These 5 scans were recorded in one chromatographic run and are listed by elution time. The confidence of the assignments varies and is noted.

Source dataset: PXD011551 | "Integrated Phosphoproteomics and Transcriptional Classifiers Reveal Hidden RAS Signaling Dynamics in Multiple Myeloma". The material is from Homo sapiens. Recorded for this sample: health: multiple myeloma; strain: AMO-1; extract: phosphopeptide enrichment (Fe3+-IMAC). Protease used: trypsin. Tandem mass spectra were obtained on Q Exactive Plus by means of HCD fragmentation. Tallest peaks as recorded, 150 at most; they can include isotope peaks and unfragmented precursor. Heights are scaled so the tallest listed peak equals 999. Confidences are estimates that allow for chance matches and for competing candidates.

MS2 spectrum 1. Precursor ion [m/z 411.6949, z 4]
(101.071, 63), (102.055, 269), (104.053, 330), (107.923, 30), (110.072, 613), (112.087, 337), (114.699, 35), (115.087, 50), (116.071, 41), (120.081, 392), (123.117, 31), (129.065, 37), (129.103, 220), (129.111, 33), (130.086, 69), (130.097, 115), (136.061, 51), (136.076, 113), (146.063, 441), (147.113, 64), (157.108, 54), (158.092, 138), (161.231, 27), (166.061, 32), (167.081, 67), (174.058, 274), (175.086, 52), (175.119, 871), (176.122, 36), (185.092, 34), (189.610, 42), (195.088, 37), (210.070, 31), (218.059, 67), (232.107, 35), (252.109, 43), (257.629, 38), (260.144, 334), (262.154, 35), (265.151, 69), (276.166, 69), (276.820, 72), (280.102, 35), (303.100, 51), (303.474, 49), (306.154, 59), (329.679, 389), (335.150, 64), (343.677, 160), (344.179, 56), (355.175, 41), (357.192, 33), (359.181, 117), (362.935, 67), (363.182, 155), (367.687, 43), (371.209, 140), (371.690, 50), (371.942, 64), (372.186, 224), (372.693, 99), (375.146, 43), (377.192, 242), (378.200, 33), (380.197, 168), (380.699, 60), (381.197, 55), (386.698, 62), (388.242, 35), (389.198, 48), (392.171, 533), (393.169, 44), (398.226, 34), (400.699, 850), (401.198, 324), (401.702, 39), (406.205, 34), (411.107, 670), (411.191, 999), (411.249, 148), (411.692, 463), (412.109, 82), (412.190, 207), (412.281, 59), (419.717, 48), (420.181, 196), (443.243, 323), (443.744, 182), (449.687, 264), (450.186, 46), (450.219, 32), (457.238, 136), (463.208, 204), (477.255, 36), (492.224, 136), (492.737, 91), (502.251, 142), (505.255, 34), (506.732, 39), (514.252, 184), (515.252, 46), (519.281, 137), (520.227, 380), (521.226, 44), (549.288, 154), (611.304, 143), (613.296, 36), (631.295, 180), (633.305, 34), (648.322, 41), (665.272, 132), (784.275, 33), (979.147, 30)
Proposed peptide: RS(+79.97)HSVHGGLLGAGC(+57.02)R - tentative, 55%; RSHS(+79.97)VHGGLLGAGC(+57.02)R - tentative, 40%
These differ only in where the modification sits.
Peak annotations (best match): 175.12 y1+, 335.15 y2+, 392.17 y3+, 463.21 y4+, 232.11 y4++, 520.23 y5+, 633.31 y6+, 449.69 b8++, 157.11 y1-H2O+, 158.09 y1-NH3+, 375.15 y3-NH3+, 252.11 y5-NH3++, 450.22 b4-H3PO4+, 549.29 b5-H3PO4+, 343.68 b6-H3PO4++, 372.19 b7-H3PO4++, 400.70 b8-H3PO4++, 457.24 b9-H3PO4++, 411.69 parent++++, 110.07 imm H, 112.09 imm R-NH3, 176.12 y1+ isotope, 344.18 b6-H3PO4++ isotope, 401.20 b8-H3PO4++ isotope, 401.70 b8-H3PO4++ 2nd isotope, 450.19 b8++ isotope, 521.23 y5+ isotope

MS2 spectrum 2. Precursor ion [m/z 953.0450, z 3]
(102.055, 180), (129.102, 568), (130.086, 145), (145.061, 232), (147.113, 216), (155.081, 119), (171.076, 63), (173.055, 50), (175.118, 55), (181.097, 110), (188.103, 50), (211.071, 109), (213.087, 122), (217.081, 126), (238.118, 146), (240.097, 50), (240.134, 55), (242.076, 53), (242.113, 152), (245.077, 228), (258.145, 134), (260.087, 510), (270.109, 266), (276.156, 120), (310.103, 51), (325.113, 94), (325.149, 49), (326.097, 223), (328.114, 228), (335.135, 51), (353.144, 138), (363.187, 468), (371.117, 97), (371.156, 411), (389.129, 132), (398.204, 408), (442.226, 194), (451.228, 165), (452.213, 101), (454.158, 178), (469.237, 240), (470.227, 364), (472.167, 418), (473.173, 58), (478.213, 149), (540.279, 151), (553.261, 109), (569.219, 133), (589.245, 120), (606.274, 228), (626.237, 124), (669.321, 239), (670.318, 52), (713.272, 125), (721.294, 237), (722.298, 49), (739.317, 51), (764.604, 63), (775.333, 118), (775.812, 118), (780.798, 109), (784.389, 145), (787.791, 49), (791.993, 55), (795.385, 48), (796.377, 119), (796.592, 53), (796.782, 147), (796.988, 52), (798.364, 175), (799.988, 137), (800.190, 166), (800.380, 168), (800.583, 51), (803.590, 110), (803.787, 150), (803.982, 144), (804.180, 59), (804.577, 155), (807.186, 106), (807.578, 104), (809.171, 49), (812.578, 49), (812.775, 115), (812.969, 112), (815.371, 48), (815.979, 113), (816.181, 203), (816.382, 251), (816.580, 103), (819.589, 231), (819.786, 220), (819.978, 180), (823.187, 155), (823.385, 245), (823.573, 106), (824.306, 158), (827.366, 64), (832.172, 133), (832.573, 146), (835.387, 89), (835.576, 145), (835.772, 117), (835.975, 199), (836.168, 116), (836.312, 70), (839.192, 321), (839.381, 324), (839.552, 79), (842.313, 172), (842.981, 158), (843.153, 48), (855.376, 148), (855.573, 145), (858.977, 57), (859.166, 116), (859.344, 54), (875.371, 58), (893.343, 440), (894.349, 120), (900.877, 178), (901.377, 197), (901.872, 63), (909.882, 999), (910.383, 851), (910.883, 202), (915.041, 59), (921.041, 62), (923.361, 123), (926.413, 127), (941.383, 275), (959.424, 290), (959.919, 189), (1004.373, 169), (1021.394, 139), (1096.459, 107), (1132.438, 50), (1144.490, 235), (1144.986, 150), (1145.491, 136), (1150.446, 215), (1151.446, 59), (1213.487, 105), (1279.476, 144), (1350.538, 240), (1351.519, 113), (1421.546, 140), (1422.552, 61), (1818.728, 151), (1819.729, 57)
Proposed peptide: SGDET(+79.97)PGSEVPGDKAAEEQGDDQDSEK - firm, 98%
Peak annotations: 147.11 y1+, 276.16 y2+, 363.19 y3+, 478.21 y4+, 606.27 y5+, 721.29 y6+, 893.34 y8+, 1021.39 y9+, 1150.45 y10+, 1279.48 y11+, 1350.54 y12+, 1421.55 y13+, 775.33 y14++, 1818.73 y17+, 909.88 y17++, 959.42 y18++, 1144.49 y22++, 145.06 b2+, 260.09 b3+, 389.13 b4+, 129.10 y1-H2O+, 130.09 y1-NH3+, 258.15 y2-H2O+, 589.25 y5-NH3+, 1004.37 y9-NH3+, 1132.44 y10-H2O+, 900.88 y17-H2O++, 242.08 b3-H2O+, 371.12 b4-H2O+, 472.17 b5-H3PO4+, 569.22 b6-H3PO4+, 626.24 b7-H3PO4+, 713.27 b8-H3PO4+, 842.31 b9-H3PO4+, 941.38 b10-H3PO4+, 780.80 b16-H2O++, 242.11 int PGS, 270.11 int PGD, 371.16 int PGSE, 398.20 int PGDK, 469.24 int PGDKA, 470.23 int PGSEV, 540.28 int PGDKAA, 102.06 imm E, 473.17 b5-H3PO4+ isotope, 722.30 y6+ isotope, 894.35 y8+ isotope, 901.38 y17-H2O++ isotope, 901.87 y17-H2O++ 2nd isotope, 910.38 y17++ isotope, 910.88 y17++ 2nd isotope, 959.92 y18++ isotope, 1144.99 y22++ isotope, 1145.49 y22++ 2nd isotope, 1151.45 y10+ isotope, 1422.55 y13+ isotope, 1819.73 y17+ isotope

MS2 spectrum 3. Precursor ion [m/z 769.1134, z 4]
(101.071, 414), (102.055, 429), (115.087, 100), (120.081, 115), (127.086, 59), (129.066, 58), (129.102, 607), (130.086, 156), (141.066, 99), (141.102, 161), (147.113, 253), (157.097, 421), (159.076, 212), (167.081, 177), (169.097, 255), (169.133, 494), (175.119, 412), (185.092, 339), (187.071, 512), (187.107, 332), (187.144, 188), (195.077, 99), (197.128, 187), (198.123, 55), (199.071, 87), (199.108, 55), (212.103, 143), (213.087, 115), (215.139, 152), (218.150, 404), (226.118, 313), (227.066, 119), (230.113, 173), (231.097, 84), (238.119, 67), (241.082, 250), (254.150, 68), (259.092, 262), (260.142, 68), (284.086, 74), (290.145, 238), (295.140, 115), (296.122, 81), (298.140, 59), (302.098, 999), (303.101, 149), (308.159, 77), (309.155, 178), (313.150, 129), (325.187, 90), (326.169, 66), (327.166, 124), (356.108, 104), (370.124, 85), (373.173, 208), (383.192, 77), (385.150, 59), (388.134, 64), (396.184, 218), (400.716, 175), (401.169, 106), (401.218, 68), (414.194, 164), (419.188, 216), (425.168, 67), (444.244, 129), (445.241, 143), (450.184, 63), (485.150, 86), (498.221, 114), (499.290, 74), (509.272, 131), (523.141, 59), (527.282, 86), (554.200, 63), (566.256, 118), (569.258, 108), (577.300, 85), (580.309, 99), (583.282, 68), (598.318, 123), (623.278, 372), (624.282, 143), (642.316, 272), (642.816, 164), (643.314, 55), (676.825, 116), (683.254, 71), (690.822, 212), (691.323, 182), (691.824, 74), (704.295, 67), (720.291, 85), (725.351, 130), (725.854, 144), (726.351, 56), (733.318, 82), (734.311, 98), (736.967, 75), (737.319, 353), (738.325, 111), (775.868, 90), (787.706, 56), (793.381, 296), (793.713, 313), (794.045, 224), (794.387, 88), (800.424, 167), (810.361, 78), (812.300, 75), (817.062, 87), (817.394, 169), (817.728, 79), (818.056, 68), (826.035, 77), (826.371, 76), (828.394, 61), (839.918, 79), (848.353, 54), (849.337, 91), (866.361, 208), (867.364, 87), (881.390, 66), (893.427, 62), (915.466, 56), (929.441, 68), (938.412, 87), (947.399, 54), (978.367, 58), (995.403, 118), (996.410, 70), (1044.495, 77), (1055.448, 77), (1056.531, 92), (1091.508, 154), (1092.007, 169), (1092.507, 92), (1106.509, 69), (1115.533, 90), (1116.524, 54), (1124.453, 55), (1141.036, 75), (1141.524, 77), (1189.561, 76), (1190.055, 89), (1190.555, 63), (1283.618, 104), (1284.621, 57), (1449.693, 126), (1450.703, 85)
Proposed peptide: SPQTLAPVGEDAMKTPS(+79.97)PAAEDAREPEAK - firm, 99%
Peak annotations: 147.11 y1+, 218.15 y2+, 444.24 y4+, 800.42 y7+, 400.72 y7++, 1044.50 y9+, 1115.53 y10+, 1283.62 y12+, 642.32 y12++, 826.04 y23+++, 185.09 b2+, 313.15 b3+, 414.19 b4+, 527.28 b5+, 598.32 b6+, 129.10 y1-H2O+, 130.09 y1-NH3+, 676.83 y13-H3PO4++, 1449.69 y14-H3PO4+, 725.35 y14-H3PO4++, 775.87 y15-H3PO4++, 839.92 y16-H3PO4++, 1091.51 y21-H3PO4++, 1141.04 y22-H3PO4++, 1189.56 y23-H3PO4++, 167.08 b2-H2O+, 295.14 b3-H2O+, 296.12 b3-NH3+, 396.18 b4-H2O+, 509.27 b5-H2O+, 580.31 b6-H2O+, 157.10 a2+, 499.29 a5+, 254.15 int PVG, 284.09 int GED-H2O, 298.14 int PEA, 302.10 int GED, 309.16 int PQT-H2O, 325.19 int APVG, 327.17 int PQT, 383.19 int PVGE, 401.17 int VGED, 498.22 int PVGED, 569.26 int PVGEDA, 101.07 imm Q, 102.06 imm E, 303.10 int GED isotope, 401.22 y7++ isotope, 642.82 y12++ isotope, 643.31 y12++ 2nd isotope, 725.85 y14-H3PO4++ isotope, 726.35 y14-H3PO4++ 2nd isotope, 826.37 y23+++ isotope, 1092.01 y21-H3PO4++ isotope, 1092.51 y21-H3PO4++ 2nd isotope, 1190.06 y23-H3PO4++ isotope, 1190.56 y23-H3PO4++ 2nd isotope, 1284.62 y12+ isotope, 1450.70 y14-H3PO4+ isotope

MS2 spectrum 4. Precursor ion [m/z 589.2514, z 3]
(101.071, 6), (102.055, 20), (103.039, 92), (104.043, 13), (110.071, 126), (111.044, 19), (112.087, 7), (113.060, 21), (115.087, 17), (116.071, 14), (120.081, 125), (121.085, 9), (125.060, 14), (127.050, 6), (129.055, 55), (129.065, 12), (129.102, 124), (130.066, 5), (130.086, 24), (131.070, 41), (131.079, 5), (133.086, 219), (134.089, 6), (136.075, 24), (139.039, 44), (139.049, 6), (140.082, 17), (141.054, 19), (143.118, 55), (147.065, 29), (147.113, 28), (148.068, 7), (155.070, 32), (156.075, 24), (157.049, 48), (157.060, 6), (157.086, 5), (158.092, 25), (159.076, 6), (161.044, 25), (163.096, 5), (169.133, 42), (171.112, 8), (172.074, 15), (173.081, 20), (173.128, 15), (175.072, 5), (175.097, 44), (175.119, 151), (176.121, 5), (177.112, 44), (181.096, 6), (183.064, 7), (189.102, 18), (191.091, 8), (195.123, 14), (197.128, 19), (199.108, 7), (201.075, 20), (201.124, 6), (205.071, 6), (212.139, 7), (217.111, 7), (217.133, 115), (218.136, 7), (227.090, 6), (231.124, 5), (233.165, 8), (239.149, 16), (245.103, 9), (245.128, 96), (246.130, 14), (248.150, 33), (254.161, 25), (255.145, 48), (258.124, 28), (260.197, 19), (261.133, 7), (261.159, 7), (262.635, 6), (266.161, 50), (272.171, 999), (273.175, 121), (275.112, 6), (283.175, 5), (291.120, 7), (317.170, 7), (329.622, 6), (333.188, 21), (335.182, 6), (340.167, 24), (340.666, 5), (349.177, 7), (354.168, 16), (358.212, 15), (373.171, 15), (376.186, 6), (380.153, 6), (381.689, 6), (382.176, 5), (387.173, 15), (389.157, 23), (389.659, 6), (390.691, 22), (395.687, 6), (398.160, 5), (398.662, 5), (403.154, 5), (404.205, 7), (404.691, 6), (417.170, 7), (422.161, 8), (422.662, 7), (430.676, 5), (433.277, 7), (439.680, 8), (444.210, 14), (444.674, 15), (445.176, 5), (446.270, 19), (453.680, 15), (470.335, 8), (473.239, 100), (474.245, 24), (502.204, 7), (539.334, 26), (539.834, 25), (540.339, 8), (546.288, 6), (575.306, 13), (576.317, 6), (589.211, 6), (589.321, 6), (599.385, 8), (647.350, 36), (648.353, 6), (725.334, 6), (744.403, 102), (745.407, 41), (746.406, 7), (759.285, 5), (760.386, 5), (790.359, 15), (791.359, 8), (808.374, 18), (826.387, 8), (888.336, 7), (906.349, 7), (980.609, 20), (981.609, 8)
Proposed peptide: HKSSSS(+79.97)FT(+79.97)PFIDPR - speculative, 20%; HKS(+79.97)SSSFT(+79.97)PFIDPR - speculative, 20%; HKSSS(+79.97)SFT(+79.97)PFIDPR - speculative, 15%; HKSS(+79.97)SSFT(+79.97)PFIDPR - speculative, 15%
These differ only in where the modification sits.
Peak annotations (best match): 175.12 y1+, 272.17 y2+, 647.35 y5+, 744.40 y6+, 266.16 b2+, 158.09 y1-NH3+, 254.16 y2-H2O+, 255.15 y2-NH3+, 248.15 b2-H2O+, 335.18 b3-H2O+, 157.06 int SS-H2O, 175.07 int SS, 217.13 int PF-CO, 233.17 int FI-CO, 245.13 int PF, 261.16 int FI, 358.21 int PFI, 376.19 int FID, 473.24 int PFID, 110.07 imm H, 112.09 imm R-NH3, 120.08 imm F, 121.09 imm F isotope, 176.12 y1+ isotope, 218.14 int PF-CO isotope, 246.13 int PF isotope, 273.18 y2+ isotope, 474.25 int PFID isotope, 648.35 y5+ isotope, 745.41 y6+ isotope, 746.41 y6+ 2nd isotope

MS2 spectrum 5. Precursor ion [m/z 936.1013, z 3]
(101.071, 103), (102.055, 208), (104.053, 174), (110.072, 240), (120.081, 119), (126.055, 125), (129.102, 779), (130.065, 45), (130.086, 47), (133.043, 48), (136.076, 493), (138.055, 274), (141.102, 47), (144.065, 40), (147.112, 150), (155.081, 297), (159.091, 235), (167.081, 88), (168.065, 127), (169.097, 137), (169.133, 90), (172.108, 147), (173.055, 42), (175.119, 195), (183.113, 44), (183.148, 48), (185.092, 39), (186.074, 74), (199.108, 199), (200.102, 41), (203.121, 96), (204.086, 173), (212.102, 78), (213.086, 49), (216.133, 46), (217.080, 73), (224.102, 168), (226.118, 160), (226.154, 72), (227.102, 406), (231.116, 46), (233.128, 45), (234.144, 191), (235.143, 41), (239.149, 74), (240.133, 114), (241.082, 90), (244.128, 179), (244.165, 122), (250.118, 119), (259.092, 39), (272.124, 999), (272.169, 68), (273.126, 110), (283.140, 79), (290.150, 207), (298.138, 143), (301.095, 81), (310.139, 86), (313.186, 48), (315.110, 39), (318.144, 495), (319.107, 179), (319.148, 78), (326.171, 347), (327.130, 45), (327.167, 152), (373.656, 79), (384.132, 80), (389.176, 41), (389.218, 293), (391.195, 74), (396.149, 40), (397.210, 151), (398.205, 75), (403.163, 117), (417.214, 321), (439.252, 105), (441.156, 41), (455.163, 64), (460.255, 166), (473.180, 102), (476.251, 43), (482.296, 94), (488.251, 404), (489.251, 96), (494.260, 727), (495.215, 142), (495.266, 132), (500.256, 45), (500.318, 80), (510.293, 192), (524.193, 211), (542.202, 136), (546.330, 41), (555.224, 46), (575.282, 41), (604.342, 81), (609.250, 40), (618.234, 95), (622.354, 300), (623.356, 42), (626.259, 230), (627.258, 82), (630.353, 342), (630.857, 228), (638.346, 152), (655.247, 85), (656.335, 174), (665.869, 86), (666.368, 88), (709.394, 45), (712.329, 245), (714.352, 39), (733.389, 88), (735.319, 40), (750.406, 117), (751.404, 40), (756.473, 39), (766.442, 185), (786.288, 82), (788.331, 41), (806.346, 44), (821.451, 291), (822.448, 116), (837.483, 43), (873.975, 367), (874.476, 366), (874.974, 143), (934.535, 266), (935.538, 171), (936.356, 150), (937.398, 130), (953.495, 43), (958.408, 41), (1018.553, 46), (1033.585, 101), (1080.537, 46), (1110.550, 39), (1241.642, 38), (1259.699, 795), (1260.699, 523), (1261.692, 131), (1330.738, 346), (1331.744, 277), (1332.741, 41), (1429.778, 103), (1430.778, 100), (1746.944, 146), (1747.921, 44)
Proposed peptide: GDVMST(+79.97)AC(+57.02)GTPGYVAPEVLAQKPYSK - speculative, 35%; GDVMS(+79.97)TAC(+57.02)GTPGYVAPEVLAQKPYSK - speculative, 35%; GDVMSTAC(+57.02)GT(+79.97)PGYVAPEVLAQKPYSK - speculative, 30%
These differ only in where the modification sits.
Peak annotations (best match): 147.11 y1+, 234.14 y2+, 397.21 y3+, 199.11 y3++, 494.26 y4+, 622.35 y5+, 750.41 y6+, 821.45 y7+, 1259.70 y11+, 630.35 y11++, 1330.74 y12+, 665.87 y12++, 1746.94 y16+, 873.98 y16++, 173.06 b2+, 272.12 b3+, 403.16 b4+, 129.10 y1-H2O+, 130.09 y1-NH3+, 216.13 y2-H2O+, 476.25 y4-H2O+, 604.34 y5-H2O+, 733.39 y6-NH3+, 244.13 a3+, 298.14 int APE, 301.10 int C(+57.02)GT-H2O, 313.19 int LAQ, 318.14 int PGY, 319.11 int C(+57.02)GT, 326.17 int PEV, 389.22 int KPY, 391.20 int GYVA, 417.21 int PGYV, 439.25 int PEVL, 488.25 int PGYVA, 510.29 int PEVLA, 638.35 int PEVLAQ, 101.07 imm Q, 102.06 imm E, 104.05 imm M, 133.04 imm C(cam), 136.08 imm Y, 273.13 b3+ isotope, 319.15 int PGY isotope, 489.25 int PGYVA isotope, 495.27 y4+ isotope, 623.36 y5+ isotope, 630.86 y11++ isotope, 666.37 y12++ isotope, 751.40 y6+ isotope, 822.45 y7+ isotope, 874.48 y16++ isotope, 874.97 y16++ 2nd isotope, 1260.70 y11+ isotope, 1261.69 y11+ 2nd isotope, 1331.74 y12+ isotope, 1332.74 y12+ 2nd isotope